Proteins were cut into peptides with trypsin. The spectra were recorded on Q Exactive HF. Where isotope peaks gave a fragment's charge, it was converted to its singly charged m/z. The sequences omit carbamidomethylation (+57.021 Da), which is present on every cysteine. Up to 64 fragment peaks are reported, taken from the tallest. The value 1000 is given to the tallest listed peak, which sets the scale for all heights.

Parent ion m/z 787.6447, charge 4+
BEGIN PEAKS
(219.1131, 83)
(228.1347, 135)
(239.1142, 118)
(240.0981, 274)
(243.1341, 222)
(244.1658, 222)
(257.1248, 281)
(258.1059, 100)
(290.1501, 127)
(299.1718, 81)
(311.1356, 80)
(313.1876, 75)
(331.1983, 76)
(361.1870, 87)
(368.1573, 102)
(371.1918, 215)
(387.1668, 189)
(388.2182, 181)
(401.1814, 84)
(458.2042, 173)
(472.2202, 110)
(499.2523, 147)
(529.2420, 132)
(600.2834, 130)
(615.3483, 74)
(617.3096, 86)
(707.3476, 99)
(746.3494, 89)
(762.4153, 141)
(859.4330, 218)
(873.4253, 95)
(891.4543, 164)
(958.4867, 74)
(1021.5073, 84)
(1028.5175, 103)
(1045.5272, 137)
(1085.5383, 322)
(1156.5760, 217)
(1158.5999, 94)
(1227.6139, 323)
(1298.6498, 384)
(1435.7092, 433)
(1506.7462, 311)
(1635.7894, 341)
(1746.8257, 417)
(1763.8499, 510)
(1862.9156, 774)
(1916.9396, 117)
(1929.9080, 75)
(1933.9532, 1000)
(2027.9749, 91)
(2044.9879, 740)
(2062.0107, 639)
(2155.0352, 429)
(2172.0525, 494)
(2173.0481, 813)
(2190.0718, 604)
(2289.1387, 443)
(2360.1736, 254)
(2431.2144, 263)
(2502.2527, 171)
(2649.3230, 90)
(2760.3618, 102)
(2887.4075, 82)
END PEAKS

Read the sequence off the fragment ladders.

The uncharged mass of the precursor at m/z 787.6447 (4+) is 3146.550 Da.

y fragments, read from the C-terminus, starting with one water and one proton (19.018):
y2 244.1658: +225.1480 = a gap that may be K + P (this step gives no order)
y3 331.1983: +87.0325 = S
y4 388.2182: +57.0199 = G
y6 615.3483: +227.1301 = a gap that may be A + R, or L/I + N, or Q + V (this step gives no order)
y7 762.4153: +147.0670 = F
y8 891.4543: +129.0390 = E
y9 1028.5175: +137.0632 = H
y10 1085.5383: +57.0208 = G
y11 1156.5760: +71.0377 = A
y12 1227.6139: +71.0379 = A
y13 1298.6498: +71.0359 = A
y14 1435.7092: +137.0594 = H
y15 1506.7462: +71.0370 = A
y16 1635.7894: +129.0432 = E
y17 1763.8499: +128.0605 = Q
y18 1862.9156: +99.0657 = V
y19 1933.9532: +71.0376 = A
y20 2062.0107: +128.0575 = Q
y21 2190.0718: +128.0611 = Q
y22 2289.1387: +99.0669 = V
y23 2360.1736: +71.0349 = A
y24 2431.2144: +71.0408 = A
y25 2502.2527: +71.0383 = A
y26 2649.3230: +147.0703 = F
From: last y ion; to: whole peptide (MH+); difference: 498.23 = a gap of unknown composition

The b ions, taken from the N-terminus, build up from a proton (1.007):
b2 243.1341: +242.1268 = a gap that may be E + L/I, or K + N (this step gives no order)
b3 371.1918: +128.0577 = Q
b4 499.2523: +128.0605 = Q
b? 859.4330: +360.1807 = a gap of unknown composition
b? 2760.3618: +1900.9288 = a gap of unknown composition

Together the steps give <242.1268>QQFAAAVQQAVQEAHAAAGHEF<227.1301>GS<225.1480>, with each open stretch written as its mass.

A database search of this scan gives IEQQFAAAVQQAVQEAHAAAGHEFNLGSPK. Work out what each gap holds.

The gap of 242.1268 is IE, calculated 242.127.
The gap of 227.1301 is NL, calculated 227.127.
The gap of 225.1480 is PK, calculated 225.148.
The peptide's calculated mass is 3146.553 Da.

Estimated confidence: 99%
What each peak is: y_19+ at 1933.9532, y_21-NH3+ at 2173.0481, y_18+ at 1862.9156, y_20+ at 2062.0107, y_21+ at 2190.0718, y_17+ at 1763.8499, y_21-H2O+ at 2172.0525, y_22+ at 2289.1387, y_14+ at 1435.7092, y_17-NH3+ at 1746.8257, y_13+ at 1298.6498, y_16+ at 1635.7894, y_12+ at 1227.6139, y_10+ at 1085.5383, y_15+ at 1506.7462, internal QQ at 257.1248, y_24+ at 2431.2144, y_23+ at 2360.1736, b_2+ at 243.1341, y_2+ at 244.1658, b_8+ at 859.4330, y_11+ at 1156.5760, b_3+ at 371.1918, y_4+ at 388.2182, y_25+ at 2502.2527, y_8+ at 891.4543, b_4+ at 499.2523, y_7+ at 762.4153, internal VQ at 228.1347, internal FAA at 290.1501, y_19-NH3+ at 1916.9396, y_9+ at 1028.5175, b_26+ at 2760.3618, y_17-H2O++ at 873.4253, y_26+ at 2649.3230, internal FAAA at 361.1870, internal FA at 219.1131, y_6-H2O++ at 299.1718, y_3+ at 331.1983, y_3-H2O+ at 313.1876, y_6+ at 615.3483